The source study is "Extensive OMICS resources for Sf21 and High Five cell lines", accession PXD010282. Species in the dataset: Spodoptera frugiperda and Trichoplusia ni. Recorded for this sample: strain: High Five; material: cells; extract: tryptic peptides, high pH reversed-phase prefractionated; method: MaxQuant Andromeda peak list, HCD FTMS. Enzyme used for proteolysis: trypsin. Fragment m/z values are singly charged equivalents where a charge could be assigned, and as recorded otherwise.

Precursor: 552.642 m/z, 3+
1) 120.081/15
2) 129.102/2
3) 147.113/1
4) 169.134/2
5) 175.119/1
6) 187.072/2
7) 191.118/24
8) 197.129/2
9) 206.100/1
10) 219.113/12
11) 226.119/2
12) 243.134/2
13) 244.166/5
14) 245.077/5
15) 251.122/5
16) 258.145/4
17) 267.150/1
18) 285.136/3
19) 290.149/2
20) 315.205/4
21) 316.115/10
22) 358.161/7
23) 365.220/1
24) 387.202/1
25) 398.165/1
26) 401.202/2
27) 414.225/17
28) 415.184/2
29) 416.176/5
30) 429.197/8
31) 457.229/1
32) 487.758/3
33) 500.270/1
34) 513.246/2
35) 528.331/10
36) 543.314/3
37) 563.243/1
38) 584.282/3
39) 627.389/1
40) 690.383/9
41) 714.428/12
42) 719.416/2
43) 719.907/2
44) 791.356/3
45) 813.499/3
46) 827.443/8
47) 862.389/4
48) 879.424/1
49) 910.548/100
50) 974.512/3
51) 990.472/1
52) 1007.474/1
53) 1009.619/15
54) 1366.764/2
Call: AFADEIVPVSVPQKR
Certainty: very strong, 99%
Share of listed intensity explained: 71% | Protein: acetyl-CoA C-acetyltransferase (LOC113498020, A0A7E5VZE2) | Precursor neutral mass: 1654.904 Da
Ions assigned: 120.081 (immonium F), 169.134 (int(VP-CO)), 175.119 (y1), 187.072 (int(AD)), 191.118 (a2), 197.129 (int(VP)), 219.113 (b2), 226.119 (int(PQ)), 243.134 (int(EI)), 245.077 (int(DE)), 290.149 (b3), 316.115 (int(ADE)), 358.161 (int(DEI)), 429.197 (int(ADEI)), 457.229 (int(DEIV)), 528.331 (y4), 627.389 (y5), 714.428 (y6), 719.416 (y13++), 813.499 (y7), 910.548 (y8), 1009.619 (y9), 1366.764 (y12)